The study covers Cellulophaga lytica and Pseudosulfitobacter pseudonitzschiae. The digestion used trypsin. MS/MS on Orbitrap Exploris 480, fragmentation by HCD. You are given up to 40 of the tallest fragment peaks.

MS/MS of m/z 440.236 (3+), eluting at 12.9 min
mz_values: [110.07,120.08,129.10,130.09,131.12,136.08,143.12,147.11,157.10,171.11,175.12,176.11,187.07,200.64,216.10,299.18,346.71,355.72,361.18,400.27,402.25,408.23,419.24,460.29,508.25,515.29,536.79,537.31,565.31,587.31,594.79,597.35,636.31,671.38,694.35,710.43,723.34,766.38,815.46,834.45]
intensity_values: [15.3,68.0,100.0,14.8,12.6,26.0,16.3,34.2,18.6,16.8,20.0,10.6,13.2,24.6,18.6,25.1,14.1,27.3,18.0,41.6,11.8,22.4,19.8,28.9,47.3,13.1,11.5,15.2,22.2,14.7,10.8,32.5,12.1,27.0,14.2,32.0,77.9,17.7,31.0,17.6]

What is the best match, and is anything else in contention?
LQNEYGVDPKR
Probability correct: 90%
Also possible: none

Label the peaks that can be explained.
y3 at 400.27 | y6 at 671.38 | immonium Y at 136.08 | y3(2+) at 200.64 | y1 at 175.12 | y7 at 834.45 | y4 at 515.29 | y10-NH3(2+) at 594.79

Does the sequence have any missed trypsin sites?
missed=1; after K10.

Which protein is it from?
OmpA/MotB domain protein (Celly_2774, F0RB14, Cellulophaga lytica), residues 226 to 236.